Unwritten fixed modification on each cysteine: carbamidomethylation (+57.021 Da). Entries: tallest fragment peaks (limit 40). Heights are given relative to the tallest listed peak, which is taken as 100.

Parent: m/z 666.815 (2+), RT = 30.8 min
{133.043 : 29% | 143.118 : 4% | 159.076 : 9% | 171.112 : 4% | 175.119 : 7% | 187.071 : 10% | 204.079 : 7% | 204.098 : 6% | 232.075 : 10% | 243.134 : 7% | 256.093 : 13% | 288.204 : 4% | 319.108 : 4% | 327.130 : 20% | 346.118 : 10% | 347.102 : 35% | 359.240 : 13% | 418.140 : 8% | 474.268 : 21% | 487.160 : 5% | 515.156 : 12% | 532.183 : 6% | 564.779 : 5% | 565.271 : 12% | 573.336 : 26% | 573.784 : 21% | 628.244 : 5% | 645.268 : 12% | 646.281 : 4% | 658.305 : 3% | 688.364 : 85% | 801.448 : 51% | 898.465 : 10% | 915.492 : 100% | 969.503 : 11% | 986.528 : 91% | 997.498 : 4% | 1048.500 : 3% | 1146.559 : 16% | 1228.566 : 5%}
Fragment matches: y1 +R = 175.119 | y2 +L = 288.204 | y3 +A = 359.240 | y4 +D = 474.268 | y5 +V = 573.336 | y6 +D = 688.364 | y7 +L = 801.448 | y8 +N = 915.492 | y9 +A = 986.528 | y10 +C = 1146.559 | y10++ = 573.784 | b2 +DA = 187.071 | b3 +C = 347.102 | b4 +A = 418.140 | b5 +N = 532.183 | b6 +L = 645.268 | y8-NH3 = 898.465 | y9-NH3 = 969.503 | y10-H2O++ = 564.779 | y10-NH3++ = 565.271 | b5-NH3 = 515.156 | b6-NH3 = 628.244 | a2 = 159.076 | a3 = 319.108 | precursor-NH3++ = 658.305 | internal AC-CO = 204.079 | internal AC = 232.075 | internal CAN = 346.118 | immonium C(cam) = 133.043
ID: DACANLDVDALR
Confidence in the match: confident
Competing matches: none close
Modifications: only the fixed ones
Matched intensity: 89%
Bonds covered: 10 of 11
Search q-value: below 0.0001
Taxon: Ferrimicrobium acidiphilum
Neutral mass: 1331.615 Da

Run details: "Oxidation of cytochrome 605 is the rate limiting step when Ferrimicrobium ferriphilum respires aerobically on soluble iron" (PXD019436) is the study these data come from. Biological source: Ferrimicrobium acidiphilum DSM 19497. Recorded for this sample: strain: DSM 19497; material: cells. Protease used: trypsin. The peptide ions were fragmented by HCD; the mass spectrometer was Orbitrap Fusion.